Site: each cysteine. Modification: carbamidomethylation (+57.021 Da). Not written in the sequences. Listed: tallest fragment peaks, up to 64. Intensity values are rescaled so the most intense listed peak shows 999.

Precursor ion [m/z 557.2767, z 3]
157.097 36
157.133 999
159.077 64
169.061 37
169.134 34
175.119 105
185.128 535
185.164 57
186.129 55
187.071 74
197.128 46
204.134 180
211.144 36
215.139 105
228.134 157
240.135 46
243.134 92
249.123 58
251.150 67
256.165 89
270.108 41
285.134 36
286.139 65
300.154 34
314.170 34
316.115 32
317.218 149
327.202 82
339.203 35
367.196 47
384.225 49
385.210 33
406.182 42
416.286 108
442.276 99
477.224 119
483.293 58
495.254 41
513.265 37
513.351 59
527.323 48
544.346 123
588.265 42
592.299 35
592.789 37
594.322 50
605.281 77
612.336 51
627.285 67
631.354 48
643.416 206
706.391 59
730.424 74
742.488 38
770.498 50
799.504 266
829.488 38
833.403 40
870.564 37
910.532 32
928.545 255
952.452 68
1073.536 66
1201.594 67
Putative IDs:
* LHIGVDAMDLQAACR (confidence 90%)
PTMs: only the fixed ones | Elemental formula: C69H116N22O22S2 | Precursor error: +0.4 ppm | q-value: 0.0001 | Protein: Xcc1710-like domain-containing protein (Rmet_1968, Q1LLX9) | Taxon: Cupriavidus metallidurans | Order not shown by the fragments: L1-H2, I3-A7, A13-C14
Marked peaks:
- y(1), 175.119
- y(3), 406.182
- y(4), 477.224
- y(5), 605.281
- y(7), 833.403
- b(2), 251.150
- b(7), 706.391
- b(9), 952.452
- y(5)-NH3, 588.265
Likely co-fragmented peptide: ALEGVVQVLGK/2 at m/z 556.84, with b(2) 185.128, y(2) 204.134, b(3) 314.170, y(3) 317.218, y(4) 416.286, y(5) 544.346, y(6) 643.416, y(8) 799.504, y(9) 928.545

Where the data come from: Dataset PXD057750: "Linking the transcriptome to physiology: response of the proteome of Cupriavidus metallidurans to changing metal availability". The sample was taken from Cupriavidus metallidurans CH34. The peptides come from proteins digested with trypsin. Tandem mass spectra were obtained on Orbitrap Exploris 480 by means of HCD fragmentation.